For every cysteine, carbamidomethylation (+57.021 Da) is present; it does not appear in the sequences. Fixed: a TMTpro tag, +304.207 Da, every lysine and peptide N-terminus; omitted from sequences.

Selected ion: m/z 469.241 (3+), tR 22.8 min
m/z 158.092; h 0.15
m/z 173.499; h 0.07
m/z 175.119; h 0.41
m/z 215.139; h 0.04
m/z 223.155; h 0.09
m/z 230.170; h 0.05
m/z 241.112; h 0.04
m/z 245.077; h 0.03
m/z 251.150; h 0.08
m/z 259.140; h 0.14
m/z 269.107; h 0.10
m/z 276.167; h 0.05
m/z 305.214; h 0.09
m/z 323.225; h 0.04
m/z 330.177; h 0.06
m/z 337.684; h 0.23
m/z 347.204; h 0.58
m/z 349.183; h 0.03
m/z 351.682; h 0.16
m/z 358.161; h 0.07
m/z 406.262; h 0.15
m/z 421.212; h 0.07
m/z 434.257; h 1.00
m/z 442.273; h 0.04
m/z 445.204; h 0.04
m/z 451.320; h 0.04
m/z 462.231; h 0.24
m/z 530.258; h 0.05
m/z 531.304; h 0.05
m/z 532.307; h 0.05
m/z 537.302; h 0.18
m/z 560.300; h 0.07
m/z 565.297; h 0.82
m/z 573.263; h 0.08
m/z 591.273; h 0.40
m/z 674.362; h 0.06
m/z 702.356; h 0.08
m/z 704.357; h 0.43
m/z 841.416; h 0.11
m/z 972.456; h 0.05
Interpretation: EMHLEDATR
Confidence in the match: 0.99
Chemical formula: C52[13C]7H97N15[15N]2O20S
Monoisotopic mass: 1404.6992 Da
Explained intensity: 89%
Backbone bonds with an ion: 8 of 8
Neutral mass: 1404.701 Da
Order taken from the database: none
What each peak is: 158.092 y(1)-NH3; 175.119 y(1); 223.155 internal HL-CO; 241.112 internal MH-CO; 245.077 internal ED; 251.150 internal HL; 259.140 y(2)-NH3; 269.107 internal MH; 276.167 y(2); 305.214 whole tag; 330.177 y(3)-NH3; 347.204 y(3); 351.682 b(3)(2+); 358.161 internal LED; 406.262 a(1); 421.212 y(7)(2+); 434.257 b(1); 445.204 y(4)-NH3; 462.231 y(4); 530.258 b(6)(2+); 537.302 a(2); 565.297 b(2); 573.263 y(5)-H2O; 591.273 y(5); 674.362 a(3); 702.356 b(3); 704.357 y(6); 841.416 y(7); 972.456 y(8)

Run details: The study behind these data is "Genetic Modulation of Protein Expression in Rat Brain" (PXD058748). The biological source of the sample is Rattus norvegicus. Digested with trypsin. Spectra from Orbitrap Fusion, fragmentation method HCD.